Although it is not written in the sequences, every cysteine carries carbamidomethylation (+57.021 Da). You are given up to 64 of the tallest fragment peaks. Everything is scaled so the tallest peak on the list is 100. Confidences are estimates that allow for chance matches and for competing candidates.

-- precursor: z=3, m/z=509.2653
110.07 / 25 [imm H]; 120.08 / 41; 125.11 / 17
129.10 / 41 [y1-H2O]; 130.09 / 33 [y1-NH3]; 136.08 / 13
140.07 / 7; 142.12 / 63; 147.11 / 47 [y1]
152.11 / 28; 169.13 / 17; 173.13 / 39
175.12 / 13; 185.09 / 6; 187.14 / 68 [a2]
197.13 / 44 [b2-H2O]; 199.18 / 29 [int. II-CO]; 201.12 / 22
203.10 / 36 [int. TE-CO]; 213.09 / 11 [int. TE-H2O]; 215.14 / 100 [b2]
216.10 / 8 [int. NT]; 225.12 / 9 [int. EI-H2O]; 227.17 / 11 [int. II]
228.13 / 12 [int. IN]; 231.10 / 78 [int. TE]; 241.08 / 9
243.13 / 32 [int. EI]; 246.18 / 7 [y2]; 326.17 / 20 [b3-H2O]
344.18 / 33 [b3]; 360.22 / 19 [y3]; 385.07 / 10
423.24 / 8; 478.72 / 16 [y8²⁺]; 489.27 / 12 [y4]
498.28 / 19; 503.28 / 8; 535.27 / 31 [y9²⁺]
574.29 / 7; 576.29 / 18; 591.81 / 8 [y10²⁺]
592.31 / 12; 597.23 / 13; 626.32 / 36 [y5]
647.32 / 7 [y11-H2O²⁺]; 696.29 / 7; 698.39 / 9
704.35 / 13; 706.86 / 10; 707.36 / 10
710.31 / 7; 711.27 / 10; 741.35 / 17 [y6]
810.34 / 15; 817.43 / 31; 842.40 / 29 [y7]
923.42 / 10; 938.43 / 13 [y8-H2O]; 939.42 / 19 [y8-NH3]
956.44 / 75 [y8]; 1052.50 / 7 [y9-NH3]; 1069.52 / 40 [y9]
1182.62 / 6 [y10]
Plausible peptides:
* LTEIINTDHENVK (prob. 0.99)
Formula: C65H108N18O24; Calculated mass: 1524.7784 Da; Intensity explained: 67%; Cleavages seen: 11 of 12; Neutral mass: 1524.774 Da; Stretches of unproven order: L1-T2

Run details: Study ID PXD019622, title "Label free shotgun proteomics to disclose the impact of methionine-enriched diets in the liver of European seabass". Sample organism: Dicentrarchus labrax. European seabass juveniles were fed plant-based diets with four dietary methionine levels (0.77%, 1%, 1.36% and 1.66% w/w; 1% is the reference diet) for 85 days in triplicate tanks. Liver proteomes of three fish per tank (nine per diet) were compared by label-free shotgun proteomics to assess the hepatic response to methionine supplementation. Sample details: material: liver; time: 85 days of feeding. The proteins were cleaved with trypsin. Tandem mass spectra were obtained on Q Exactive.